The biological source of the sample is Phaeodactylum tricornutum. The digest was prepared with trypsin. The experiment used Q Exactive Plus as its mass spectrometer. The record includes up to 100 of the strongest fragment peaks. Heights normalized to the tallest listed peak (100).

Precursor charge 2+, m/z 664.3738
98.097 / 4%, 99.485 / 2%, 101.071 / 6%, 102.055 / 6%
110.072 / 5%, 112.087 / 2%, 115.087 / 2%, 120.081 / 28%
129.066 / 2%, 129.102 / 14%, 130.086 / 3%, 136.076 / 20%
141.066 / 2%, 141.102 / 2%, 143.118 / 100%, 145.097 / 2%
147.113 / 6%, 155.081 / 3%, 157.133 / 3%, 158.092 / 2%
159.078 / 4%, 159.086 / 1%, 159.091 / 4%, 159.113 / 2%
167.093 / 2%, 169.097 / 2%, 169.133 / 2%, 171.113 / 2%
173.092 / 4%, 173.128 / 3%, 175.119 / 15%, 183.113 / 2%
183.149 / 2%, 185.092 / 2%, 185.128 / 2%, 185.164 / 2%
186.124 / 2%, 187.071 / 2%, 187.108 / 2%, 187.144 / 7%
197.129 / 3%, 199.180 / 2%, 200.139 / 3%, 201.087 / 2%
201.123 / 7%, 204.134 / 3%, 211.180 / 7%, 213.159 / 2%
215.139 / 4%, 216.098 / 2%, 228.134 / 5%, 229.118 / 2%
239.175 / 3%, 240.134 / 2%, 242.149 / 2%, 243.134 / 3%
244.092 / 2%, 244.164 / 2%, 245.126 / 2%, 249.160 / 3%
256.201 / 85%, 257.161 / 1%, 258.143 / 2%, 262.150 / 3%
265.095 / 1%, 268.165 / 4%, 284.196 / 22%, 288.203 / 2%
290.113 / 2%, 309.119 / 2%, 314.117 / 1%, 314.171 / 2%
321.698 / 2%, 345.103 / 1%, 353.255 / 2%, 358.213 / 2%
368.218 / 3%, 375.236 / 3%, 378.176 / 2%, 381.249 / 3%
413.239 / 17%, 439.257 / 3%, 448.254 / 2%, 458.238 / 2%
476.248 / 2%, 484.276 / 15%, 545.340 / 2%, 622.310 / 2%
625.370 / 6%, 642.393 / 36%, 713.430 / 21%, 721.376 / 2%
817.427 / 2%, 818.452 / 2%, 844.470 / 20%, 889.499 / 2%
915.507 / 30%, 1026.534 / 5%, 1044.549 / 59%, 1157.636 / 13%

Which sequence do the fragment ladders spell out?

The precursor sits at m/z 664.3738 with charge 2+, so the neutral mass is 1326.733 Da.

Beginning at water plus a proton (19.018), read the y ions from the C-terminus:
y1 175.119: +156.101 = R
y2 262.150: +87.031 = S
y3 375.236: +113.086 = L/I
y5 545.340: +170.104 = possibly A + V, or G + L/I
y6 642.393: +97.053 = P
y7 713.430: +71.037 = A
y8 844.470: +131.040 = M
y9 915.507: +71.037 = A
y10 1044.549: +129.042 = E
y11 1157.636: +113.087 = L/I
Spacing between the final y ion and MH+: 170.10 = L/I with the terminal +57.02

For the b series, read from the N-terminus and start from a proton (1.007):
b1 171.113: +170.106 = L/I with the terminal +57.02
b2 284.196: +113.083 = L/I
b3 413.239: +129.043 = E
b4 484.276: +71.037 = A

That gives [+57.0215]-LLEAMAP[170.104]LSR; these steps do not settle the rest. L is written for L/I.

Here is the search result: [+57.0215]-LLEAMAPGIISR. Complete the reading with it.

170.104 = GI (calculated 170.106)
Total: 1326.733 Da calculated, 1326.733 Da from the precursor.

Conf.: probable, 90%
Fragment assignments: imm(E) 102.055, imm(R-NH3) 112.087, internal AP-CO 141.102, a1 143.118, internal PG 155.081, y1-NH3 158.092, internal AP 169.097, b1 171.113, internal EA-CO 173.092, internal IS-CO 173.128, y1 175.119, internal IS-H2O 183.113, internal EA 201.087, internal IS 201.123, internal LE-CO 215.139, internal LE 243.134, y2-NH3 245.126, a2 256.201, y2 262.150, internal PGI 268.165, b2 284.196, internal LEA 314.171, y6^2 321.698, y3 375.236, internal PGII 381.249, b3 413.239, b4 484.276, y5 545.340, y6-NH3 625.370, y6 642.393, y7 713.430, y8 844.470, y9 915.507, y10-H2O 1026.534, y10 1044.549, y11 1157.636